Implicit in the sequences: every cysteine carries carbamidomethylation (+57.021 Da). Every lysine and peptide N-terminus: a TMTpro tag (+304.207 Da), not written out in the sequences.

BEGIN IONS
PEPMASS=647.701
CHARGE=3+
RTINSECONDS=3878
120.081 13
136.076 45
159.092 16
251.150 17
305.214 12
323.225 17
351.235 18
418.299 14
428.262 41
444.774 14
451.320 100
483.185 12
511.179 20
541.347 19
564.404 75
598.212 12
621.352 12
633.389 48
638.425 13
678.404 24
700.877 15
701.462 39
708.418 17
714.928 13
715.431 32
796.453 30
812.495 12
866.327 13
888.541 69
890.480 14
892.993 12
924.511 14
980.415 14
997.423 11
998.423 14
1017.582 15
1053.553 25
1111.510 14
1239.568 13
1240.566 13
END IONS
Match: LSQYQEPIHLPGVR (almost certain)
Formula: C82[13C]7H142N22[15N]2O24
Explained intensity: 41%
Bond coverage: 8 of 13
Protein match: Propionyl-CoA carboxylase alpha chain, mitochondrial (Pcca, Q91ZA3)
Protein positions: 413-426
Residues whose order the peaks leave open: S2-Q3, P7-I8, P11-R14
Peak labels: 136.076 = Y immonium, 305.214 = whole tag, 418.299 = b1+, 428.262 = y4+, 444.774 = y8++, 541.347 = y5+, 633.389 = b3+, 678.404 = y6+, 700.877 = b9++, 796.453 = b4+, 888.541 = y8+, 924.511 = b5+, 1017.582 = y9+, 1053.553 = b6+

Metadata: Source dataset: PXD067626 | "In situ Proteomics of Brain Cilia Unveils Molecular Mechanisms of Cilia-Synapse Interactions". The sample originates from Mus musculus. Conditions of this sample: extract: streptavidin-enriched biotinylated proteins; fraction: fraction 9. Peptides were produced with trypsin as the protease. The technique used to fragment the peptides was HCD.